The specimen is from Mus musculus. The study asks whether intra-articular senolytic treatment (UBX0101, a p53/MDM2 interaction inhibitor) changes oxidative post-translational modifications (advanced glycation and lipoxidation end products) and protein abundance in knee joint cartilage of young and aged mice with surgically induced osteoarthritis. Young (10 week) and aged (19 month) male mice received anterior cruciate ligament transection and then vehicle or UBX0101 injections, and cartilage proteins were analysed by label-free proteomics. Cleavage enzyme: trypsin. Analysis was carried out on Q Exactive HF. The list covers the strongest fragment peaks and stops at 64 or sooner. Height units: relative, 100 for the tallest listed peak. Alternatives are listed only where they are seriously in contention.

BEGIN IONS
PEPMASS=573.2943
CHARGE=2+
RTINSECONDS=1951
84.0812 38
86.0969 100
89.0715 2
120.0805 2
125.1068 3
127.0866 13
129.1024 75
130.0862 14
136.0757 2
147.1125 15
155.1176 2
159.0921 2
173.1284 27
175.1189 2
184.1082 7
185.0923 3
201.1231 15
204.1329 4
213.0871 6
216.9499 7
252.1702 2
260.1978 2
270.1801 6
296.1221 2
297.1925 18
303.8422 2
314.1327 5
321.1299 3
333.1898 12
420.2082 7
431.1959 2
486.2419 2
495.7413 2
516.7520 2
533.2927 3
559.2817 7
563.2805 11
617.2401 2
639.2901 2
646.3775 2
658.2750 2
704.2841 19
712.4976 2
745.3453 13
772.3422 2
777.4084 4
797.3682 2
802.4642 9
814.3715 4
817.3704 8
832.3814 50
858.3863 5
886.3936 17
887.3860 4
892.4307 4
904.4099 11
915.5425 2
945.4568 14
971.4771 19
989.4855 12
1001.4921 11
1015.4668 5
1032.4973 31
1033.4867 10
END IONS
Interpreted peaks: 147.1125 y1 +K; 260.1978 y2 +L; 745.3453 y6; 832.3814 y7 +S; 945.4568 y8 +I; 1032.4973 y9 +S; 516.7520 y9^2; 201.1231 b2 +LS; 772.3422 b7; 886.3936 b8 +N; 129.1024 y1-H2O; 130.0862 y1-NH3; 814.3715 y7-H2O; 1015.4668 y9-NH3; 173.1284 a2; 84.0812 imm K-NH3; 86.0969 imm L/I; 136.0757 imm Y
Proposed peptides:
1. LSISGEYNLK with a sodium ion in place of a proton (+21.982 Da); the site is not settled, 0.90